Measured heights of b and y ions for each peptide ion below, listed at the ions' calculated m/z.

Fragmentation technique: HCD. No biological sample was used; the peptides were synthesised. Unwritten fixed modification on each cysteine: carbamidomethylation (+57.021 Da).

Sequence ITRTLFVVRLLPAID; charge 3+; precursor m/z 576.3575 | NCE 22
134.045  10 y1;
247.129  6 y2;
318.166  1 y3;
415.219  7 y4;
528.303  1 y5;
543.843  1 b9++;
600.385  1 b10++;
656.927  25 b11++;
705.453  1 b12++;
732.440  1 b6;
740.972  100 b13++;
797.514  34 b14++;
896.556  1 y8

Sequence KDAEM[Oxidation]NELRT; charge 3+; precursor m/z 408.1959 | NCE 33
120.066  19 y1;
244.129  12 b2;
276.167  43 y2;
296.126  8 b5++;
315.166  18 b3;
389.251  100 y3;
444.209  44 b4;
454.711  3 y7++;
591.244  11 b5;
632.336  31 y5;
705.287  6 b6

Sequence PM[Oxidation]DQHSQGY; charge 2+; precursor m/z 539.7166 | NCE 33
182.081  100 y1;
239.103  54 y2;
245.095  57 b2;
296.130  15 y5++;
313.124  46 b5++;
356.640  66 b6++;
360.122  56 b3;
367.161  16 y3;
420.669  77 b7++;
449.180  82 b8++;
454.193  17 y4;
488.181  44 b4;
591.252  39 y5;
625.240  63 b5;
712.272  48 b6;
719.311  16 y6;
834.338  67 y7;
981.373  53 y8

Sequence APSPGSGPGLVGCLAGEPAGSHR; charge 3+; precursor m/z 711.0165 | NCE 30
169.097  13 b2;
175.119  11 y1;
256.129  14 b3;
312.178  2 y2;
312.664  43 y6++;
353.182  2 b4;
377.186  2 y7++;
405.696  4 y8++;
441.215  6 y9++;
456.231  10 y4;
497.235  3 b6;
527.268  10 y5;
554.257  3 b7;
606.283  7 y12++;
624.321  100 y6;
708.331  6 b9;
753.364  8 y7;
789.396  6 y16++;
810.385  62 y8;
817.907  3 y17++;
821.415  34 b10;
881.422  47 y9;
920.484  20 b11;
938.460  16 y20++;
977.505  8 b12;
981.976  8 y21++;
994.506  13 y10;
1137.536  16 b13;
1154.537  3 y11;
1211.559  12 y12;
1250.620  3 b14;
1310.627  3 y13

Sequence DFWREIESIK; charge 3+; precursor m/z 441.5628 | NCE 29
147.113  35 y1;
260.197  9 y2;
263.103  5 b2;
347.229  7 y3;
437.753  8 y7++;
476.271  10 y4;
530.793  100 y8++;
604.327  8 y9++

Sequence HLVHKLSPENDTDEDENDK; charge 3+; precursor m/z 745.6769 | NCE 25
251.150  67 b2;
350.219  15 b3;
376.183  11 y3;
408.248  13 b7++;
521.296  18 b9++;
620.252  10 y5;
635.831  11 b11++;
710.771  35 y12++;
728.457  13 b6;
743.868  15 b13++;
749.295  14 y6;
754.287  16 y13++;
815.489  14 b7;
864.322  20 y7;
865.903  22 b15++;
930.424  18 b16++;
943.406  49 y16++;
965.369  23 y8;
992.940  100 y17++;
1049.482  44 y18++;
1194.439  25 y10;
1420.535  21 y12;
1507.567  17 y13;
1620.651  13 y14

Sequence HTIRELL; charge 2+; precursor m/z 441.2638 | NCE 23
132.102  14 y1;
239.114  59 b2;
245.186  3 y2;
254.653  2 b4++;
319.174  17 b5++;
352.198  2 b3;
372.734  1 y6++;
374.229  1 y3;
375.716  91 b6++;
508.299  2 b4;
530.330  8 y4;
637.342  2 b5;
643.414  63 y5;
744.461  100 y6;
750.426  7 b6

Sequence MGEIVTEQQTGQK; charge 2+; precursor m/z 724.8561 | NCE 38
147.113  11 y1;
189.069  47 b2;
275.171  3 y2;
318.112  100 b3;
332.193  17 y3;
431.196  10 b4;
433.241  31 y4;
561.299  10 y5;
631.312  2 b6;
689.358  10 y6;
818.400  11 y7;
919.448  34 y8;
1018.516  19 y9;
1131.600  2 y10;
1317.664  1 y12

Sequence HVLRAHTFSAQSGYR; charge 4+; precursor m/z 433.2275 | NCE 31
175.119  20 y1;
237.135  23 b2;
241.622  5 y4++;
272.493  2 b7+++;
321.515  2 b8+++;
338.182  13 y2;
350.526  10 b9+++;
357.712  21 b6++;
374.205  1 b10+++;
395.204  42 y3;
408.235  34 b7++;
481.770  21 b8++;
482.236  100 y4;
506.320  1 b4;
525.286  48 b9++;
560.804  14 b10++;
577.357  4 b5;
610.294  16 y5;
624.833  2 b11++;
714.416  7 b6;
768.363  2 y7;
815.464  1 b7

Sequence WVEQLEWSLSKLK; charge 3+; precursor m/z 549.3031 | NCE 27
147.113  10 y1;
260.197  4 y2;
286.155  17 b2;
294.708  4 y5++;
338.224  8 y6++;
415.198  3 b3;
431.263  19 y7++;
475.324  18 y4;
495.785  3 y8++;
543.256  9 b4;
552.327  10 y9++;
588.408  18 y5;
616.356  15 y10++;
656.340  8 b5;
675.440  43 y6;
680.877  100 y11++;
730.411  63 y12++;
750.398  4 b12++;
785.383  12 b6;
861.519  34 y7;
990.562  12 y8;
1103.646  7 y9

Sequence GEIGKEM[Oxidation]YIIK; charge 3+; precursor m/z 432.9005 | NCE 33
147.113  75 y1;
187.071  65 b2;
187.144  2 y3++;
243.140  2 b5++;
260.197  43 y2;
300.155  2 b3;
373.281  9 y3;
470.762  21 y7++;
499.273  100 y8++;
536.344  12 y4;
555.815  28 y9++;
683.380  11 y5;
812.422  34 y6;
940.517  4 y7;
997.539  15 y8

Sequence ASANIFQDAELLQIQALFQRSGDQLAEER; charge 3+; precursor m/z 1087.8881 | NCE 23
175.119  16 y1;
344.156  44 b4;
457.241  100 b5;
604.309  39 b6;
718.350  20 y12++;
732.367  21 b7;
745.384  18 y6;
810.410  23 y14++;
847.394  13 b8;
874.440  37 y15++;
930.982  20 y16++;
995.011  38 y17++;
1051.553  58 y18++;
1108.095  20 y19++;
1172.616  32 y20++;
1173.116  53 b21++;
1208.135  32 y21++;
1265.648  55 y22++;
1329.678  64 y23++;
1403.212  100 y24++